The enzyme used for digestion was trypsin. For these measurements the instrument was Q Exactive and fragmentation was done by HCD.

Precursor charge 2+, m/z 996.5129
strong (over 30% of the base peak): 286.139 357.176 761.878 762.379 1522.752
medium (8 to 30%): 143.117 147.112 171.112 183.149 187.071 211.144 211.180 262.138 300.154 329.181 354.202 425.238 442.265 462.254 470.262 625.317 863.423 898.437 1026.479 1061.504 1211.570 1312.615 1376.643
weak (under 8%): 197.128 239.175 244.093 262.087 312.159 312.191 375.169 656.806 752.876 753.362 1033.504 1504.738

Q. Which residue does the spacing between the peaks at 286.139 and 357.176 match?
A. Gap of 71.037 observed, consistent with residue mass 71.037 for alanine (A).

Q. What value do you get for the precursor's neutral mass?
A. 1991.011 Da, i.e. (m/z − 1.00728) × 2.

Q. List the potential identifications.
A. GIDALPLTGQYTHYSLDK
ID confidence: 99%

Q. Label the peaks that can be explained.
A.
y1: 147.112
y2: 262.138
y4: 462.254
y5: 625.317
y6: 762.379
y7: 863.423
y8: 1026.479
y10: 1211.570
y11: 1312.615
y11++: 656.806
y13: 1522.752
y13++: 761.878
b2: 171.112
b3: 286.139
b4: 357.176
b5: 470.262
y13-H2O: 1504.738
y13-H2O++: 752.876
y13-NH3++: 753.362
a2: 143.117
a4: 329.181
a5: 442.265
internal-LP-CO: 183.149
internal-DA: 187.071
internal-LP: 211.144
internal-IDA: 300.154
internal-PLT: 312.191

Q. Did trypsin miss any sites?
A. There are none.